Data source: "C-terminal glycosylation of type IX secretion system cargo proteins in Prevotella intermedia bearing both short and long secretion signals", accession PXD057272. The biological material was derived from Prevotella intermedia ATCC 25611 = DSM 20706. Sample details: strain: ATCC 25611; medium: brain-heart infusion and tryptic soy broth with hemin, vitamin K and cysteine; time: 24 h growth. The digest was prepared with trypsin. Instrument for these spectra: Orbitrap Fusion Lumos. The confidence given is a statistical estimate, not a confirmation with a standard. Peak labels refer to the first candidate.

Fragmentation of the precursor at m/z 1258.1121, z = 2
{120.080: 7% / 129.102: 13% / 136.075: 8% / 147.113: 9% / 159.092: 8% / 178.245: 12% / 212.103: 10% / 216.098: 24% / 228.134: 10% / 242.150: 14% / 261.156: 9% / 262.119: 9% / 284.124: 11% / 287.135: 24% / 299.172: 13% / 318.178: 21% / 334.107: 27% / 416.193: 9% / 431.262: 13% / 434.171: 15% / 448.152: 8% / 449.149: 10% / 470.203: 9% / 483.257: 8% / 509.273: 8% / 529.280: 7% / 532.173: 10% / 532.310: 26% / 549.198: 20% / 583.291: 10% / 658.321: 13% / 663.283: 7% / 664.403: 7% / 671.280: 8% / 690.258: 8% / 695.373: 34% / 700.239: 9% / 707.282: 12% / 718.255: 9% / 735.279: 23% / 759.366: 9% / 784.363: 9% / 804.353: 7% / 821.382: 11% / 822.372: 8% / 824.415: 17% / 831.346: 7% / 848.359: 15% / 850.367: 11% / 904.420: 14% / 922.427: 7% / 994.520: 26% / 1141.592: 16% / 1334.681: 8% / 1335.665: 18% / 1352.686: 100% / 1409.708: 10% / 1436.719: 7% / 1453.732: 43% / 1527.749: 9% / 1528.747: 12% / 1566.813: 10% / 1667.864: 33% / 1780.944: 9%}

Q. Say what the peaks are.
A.
  120.080 Imm-F
  129.102 y(1)-H2O
  136.075 Imm-Y
  147.113 y(1)
  159.092 Imm-W
  212.103 int(PN)
  216.098 b(2)
  261.156 y(2)
  262.119 int(NF)
  287.135 b(3)
  318.178 y(3)
  334.107 int(AM(+15.99)D)
  416.193 int(PNFG)
  431.262 y(4)
  434.171 b(4)
  448.152 int(NAM(+15.99)D)
  449.149 int(M(+15.99)DW)
  529.280 int(PNFGL)
  532.173 b(5)-NH3
  532.310 y(5)
  549.198 b(5)
  658.321 int(PNFGLE)
  671.280 b(6)-CH4SO
  695.373 y(6)
  707.282 a(6)
  718.255 b(6)-NH3
  735.279 b(6)
  784.363 b(7)-CH4SO
  824.415 y(7)
  848.359 b(7)
  994.520 y(9)
  1141.592 y(10)
  1334.681 y(12)-H2O
  1335.665 y(12)-NH3
  1352.686 y(12)
  1436.719 y(13)-NH3
  1453.732 y(13)
  1566.813 y(14)
  1667.864 y(15)
  1780.944 y(16)

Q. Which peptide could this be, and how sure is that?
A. TNAM(+15.99)DWITLTPNFGLEYTLGNK [0.99]

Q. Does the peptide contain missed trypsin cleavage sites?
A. None were missed.

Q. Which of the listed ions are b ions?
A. b2, b3, b4, b5, b6 and b7.